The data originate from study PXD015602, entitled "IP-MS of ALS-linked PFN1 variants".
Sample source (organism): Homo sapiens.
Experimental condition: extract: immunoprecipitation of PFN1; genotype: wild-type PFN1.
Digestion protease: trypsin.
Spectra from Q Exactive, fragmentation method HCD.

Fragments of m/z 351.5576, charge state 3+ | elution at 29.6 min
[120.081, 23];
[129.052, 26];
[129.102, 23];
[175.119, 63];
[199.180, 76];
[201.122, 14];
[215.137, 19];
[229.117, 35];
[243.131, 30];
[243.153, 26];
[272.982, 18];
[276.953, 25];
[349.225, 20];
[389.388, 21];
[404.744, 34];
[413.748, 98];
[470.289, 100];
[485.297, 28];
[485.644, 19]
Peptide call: ILEVLPGRR 0.99
Modifications: none
Chemical formula: C47H85N15O12
Precursor mass error: +0.7 ppm
From protein: rRNA methyltransferase 2, mitochondrial (MRM2, Q9UI43)
Position in protein: 139-147
Species: Homo sapiens
Neutral mass: 1051.651 Da
Peak labels: 470.29 (y(8)^2), 413.75 (y(7)^2), 199.18 (a(2)), 175.12 (y(1)), 229.12 (internal-EV), 404.74 (y(7)-18^2), 485.30 (y(4)), 243.15 (y(4)^2), 349.23 (y(6)^2), 201.12 (internal-EV-28)